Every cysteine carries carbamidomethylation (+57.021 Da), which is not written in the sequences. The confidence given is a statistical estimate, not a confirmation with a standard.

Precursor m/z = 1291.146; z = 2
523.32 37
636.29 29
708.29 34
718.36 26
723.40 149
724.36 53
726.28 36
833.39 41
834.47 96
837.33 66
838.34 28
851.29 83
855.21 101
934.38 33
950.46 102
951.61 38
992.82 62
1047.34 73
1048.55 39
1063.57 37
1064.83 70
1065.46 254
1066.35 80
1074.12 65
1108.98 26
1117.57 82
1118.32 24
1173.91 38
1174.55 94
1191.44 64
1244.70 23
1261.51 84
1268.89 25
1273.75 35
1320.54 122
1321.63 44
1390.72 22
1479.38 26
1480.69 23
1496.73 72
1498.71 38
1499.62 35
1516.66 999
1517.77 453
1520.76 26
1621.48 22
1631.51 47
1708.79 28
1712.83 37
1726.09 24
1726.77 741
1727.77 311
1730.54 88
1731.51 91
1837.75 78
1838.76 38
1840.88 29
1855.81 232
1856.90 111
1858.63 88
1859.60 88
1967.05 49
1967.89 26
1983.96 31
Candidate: YALSYQEPIPVEQLVQSLCDTK
Estimated probability: 99%
Competing matches: none
PTMs: only the fixed ones
Theoretical neutral mass: 2580.2782 Da
Intensity explained: 78%
Observed mass: 2580.277 Da
Residues whose order the peaks leave open: Y1-A2, P8-I9, P10-V11, L18-K22
Matched peaks:
ion	m/z
y5	636.29
b6-H2O	708.29
y6	723.40
y6 13C	724.36
b6	726.28
y7-H2O	833.39
b7-H2O	837.33
y7	851.29
b7	855.21
b8-H2O	934.38
y8	950.46
y8 13C	951.61
b9-H2O	1047.34
y9	1063.57
b9	1065.46
b9 13C	1066.35
y18 2+	1074.12
y19 2+	1117.57
y20 2+	1173.91
y10	1191.44
b11	1261.51
y11	1320.54
y11 13C	1321.63
b12	1390.72
y13-H2O	1498.71
y13	1516.66
y13 13C	1517.77
y15-H2O	1708.79
b15-H2O	1712.83
y15	1726.77
y15 13C	1727.77
y16-H2O	1837.75
b16-H2O	1840.88
y16	1855.81
y16 13C	1856.90
y17	1983.96

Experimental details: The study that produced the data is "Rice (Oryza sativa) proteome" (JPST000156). Sample origin: Oryza sativa. The sample: material: undifferentiated cultured cells; extract: tryptic digest. enzyme=trypsin. Tandem mass spectra were obtained on LTQ Orbitrap. MS2 resolution: low (0.5 m/z tolerance).